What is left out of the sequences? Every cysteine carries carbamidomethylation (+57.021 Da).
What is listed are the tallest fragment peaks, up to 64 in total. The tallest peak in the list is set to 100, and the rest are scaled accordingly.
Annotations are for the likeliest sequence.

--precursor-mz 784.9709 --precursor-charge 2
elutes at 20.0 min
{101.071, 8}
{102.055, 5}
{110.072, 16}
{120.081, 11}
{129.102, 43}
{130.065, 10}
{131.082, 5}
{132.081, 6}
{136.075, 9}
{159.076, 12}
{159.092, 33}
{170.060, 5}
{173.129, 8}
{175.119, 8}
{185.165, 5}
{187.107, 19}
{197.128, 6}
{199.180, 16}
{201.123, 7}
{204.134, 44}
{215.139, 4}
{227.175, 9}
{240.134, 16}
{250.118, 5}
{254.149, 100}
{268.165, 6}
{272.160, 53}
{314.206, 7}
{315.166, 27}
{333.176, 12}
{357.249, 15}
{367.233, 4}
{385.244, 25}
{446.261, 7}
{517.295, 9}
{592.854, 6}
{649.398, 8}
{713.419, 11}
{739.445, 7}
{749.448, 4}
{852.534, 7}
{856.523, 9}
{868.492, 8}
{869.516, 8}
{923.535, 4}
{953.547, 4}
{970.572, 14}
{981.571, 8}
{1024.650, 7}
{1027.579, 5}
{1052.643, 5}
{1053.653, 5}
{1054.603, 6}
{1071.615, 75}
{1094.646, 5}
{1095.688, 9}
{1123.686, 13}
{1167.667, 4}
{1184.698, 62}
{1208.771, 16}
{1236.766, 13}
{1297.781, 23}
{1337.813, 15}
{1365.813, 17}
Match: none found
Observed mass: 1567.927 Da

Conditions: This sample is of Mus musculus origin. Protease used: trypsin. The instrument in this experiment was Q Exactive HF; ions were fragmented by HCD.